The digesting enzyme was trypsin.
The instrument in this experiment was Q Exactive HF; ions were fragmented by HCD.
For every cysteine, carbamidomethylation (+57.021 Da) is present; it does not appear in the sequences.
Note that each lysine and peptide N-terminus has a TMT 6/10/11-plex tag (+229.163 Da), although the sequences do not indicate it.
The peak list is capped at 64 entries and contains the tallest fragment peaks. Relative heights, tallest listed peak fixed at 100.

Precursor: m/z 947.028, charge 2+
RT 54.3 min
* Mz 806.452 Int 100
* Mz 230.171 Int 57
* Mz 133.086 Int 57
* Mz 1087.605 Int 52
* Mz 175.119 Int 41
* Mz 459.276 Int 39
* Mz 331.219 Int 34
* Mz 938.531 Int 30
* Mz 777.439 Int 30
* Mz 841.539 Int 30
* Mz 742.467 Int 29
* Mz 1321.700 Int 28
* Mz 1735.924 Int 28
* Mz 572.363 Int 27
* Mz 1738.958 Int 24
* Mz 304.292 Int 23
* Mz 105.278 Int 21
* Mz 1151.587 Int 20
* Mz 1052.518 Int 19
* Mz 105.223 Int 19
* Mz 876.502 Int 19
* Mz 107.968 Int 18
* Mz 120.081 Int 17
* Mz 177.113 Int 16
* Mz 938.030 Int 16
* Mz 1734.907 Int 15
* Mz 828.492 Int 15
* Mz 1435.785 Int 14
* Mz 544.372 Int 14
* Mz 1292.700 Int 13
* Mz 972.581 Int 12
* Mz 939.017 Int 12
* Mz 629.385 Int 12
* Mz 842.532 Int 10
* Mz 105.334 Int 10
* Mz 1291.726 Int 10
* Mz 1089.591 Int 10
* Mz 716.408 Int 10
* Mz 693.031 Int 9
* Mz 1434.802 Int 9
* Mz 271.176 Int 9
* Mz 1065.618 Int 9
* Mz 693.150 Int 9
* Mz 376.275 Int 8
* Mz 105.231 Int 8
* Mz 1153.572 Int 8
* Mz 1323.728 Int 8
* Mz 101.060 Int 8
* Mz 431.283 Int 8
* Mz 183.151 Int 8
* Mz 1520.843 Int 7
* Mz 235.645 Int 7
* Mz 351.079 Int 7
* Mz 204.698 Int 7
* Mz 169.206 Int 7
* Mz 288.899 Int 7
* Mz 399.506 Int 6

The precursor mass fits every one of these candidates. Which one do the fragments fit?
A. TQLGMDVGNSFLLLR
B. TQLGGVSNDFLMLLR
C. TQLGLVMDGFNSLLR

C (TQLGLVMDGFNSLLR).

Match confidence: 99%
Annotated peaks: 120.081 is immonium F, 175.119 is y1, 230.171 is whole tag, 271.176 is y2-NH3, 331.219 is b1, 431.283 is a2, 459.276 is b2, 544.372 is a3, 572.363 is b3, 629.385 is b4, 742.467 is b5, 806.452 is y7, 841.539 is b6, 938.030 is precursor-H2O++, 938.531 is precursor-NH3++, 972.581 is b7, 1052.518 is y9, 1087.605 is b8, 1151.587 is y10, 1321.700 is y12, 1434.802 is y13